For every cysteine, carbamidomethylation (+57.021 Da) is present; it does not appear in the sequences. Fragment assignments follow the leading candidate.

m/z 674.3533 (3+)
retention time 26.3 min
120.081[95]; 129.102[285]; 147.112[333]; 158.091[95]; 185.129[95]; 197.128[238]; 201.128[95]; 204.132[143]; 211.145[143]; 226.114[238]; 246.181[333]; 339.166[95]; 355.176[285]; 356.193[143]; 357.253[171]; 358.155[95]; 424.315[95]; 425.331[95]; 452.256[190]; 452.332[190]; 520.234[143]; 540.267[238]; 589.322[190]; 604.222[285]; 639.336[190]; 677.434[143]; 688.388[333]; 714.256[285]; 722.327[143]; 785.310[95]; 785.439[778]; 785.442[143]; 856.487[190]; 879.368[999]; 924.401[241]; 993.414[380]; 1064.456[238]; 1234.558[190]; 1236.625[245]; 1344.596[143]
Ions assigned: 147.112 -> y1; 246.181 -> y2; 589.322 -> y5; 688.388 -> y6; 785.439 -> y7; 856.487 -> y8; 1344.596 -> y12; 677.434 -> b6; 1236.625 -> b11; 129.102 -> y1-18; 540.267 -> internal PVVED; 639.336 -> internal PVVEDV; 714.256 -> internal PQEEDD
Peptide call: KIPLPQEEDDAPVVEDVK [0.90]
PTMs: none
Molecular formula: C89H145N21O32
Precursor error: +0.8 ppm
Backbone bonds with an ion: 7 of 17
Neutral mass: 2020.038 Da
Residues the ladder does not order: K1-Q6, E7-D10, V14-D16

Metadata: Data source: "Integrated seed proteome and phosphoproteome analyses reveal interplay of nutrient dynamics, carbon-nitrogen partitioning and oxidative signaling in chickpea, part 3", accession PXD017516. The sample derives from Cicer arietinum. Protease: trypsin. Mass spectrometer: TripleTOF 6600.